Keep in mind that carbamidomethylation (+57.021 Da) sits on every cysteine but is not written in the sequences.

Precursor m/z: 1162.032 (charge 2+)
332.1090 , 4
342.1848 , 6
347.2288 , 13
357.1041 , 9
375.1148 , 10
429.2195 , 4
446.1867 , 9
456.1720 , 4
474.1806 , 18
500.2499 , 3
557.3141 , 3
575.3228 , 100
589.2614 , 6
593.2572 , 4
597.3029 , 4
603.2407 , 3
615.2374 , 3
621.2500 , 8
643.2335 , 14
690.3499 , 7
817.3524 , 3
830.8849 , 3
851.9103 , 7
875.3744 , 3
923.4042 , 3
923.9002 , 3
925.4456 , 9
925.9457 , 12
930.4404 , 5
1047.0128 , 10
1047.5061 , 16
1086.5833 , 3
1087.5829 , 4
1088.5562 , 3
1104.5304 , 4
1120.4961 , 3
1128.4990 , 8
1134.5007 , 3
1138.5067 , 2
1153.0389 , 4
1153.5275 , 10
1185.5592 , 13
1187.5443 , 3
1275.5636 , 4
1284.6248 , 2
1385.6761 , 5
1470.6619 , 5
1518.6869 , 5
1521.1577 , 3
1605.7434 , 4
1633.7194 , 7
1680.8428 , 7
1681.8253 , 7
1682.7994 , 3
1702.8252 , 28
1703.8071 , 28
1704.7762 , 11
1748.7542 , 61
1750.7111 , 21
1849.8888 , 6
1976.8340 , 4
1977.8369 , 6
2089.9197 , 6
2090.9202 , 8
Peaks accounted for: no ion series assigned
Proposed peptide: no peptide assigned
Neutral mass: 2322.049 Da

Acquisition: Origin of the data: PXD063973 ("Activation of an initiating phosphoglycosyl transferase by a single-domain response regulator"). Organism of origin: Myxococcus xanthus DK 1622. Conditions of this sample: strain: DK1622 background; material: cells. The digest was prepared with trypsin. Peptides were fragmented with HCD and the spectra were recorded on Orbitrap Exploris 480.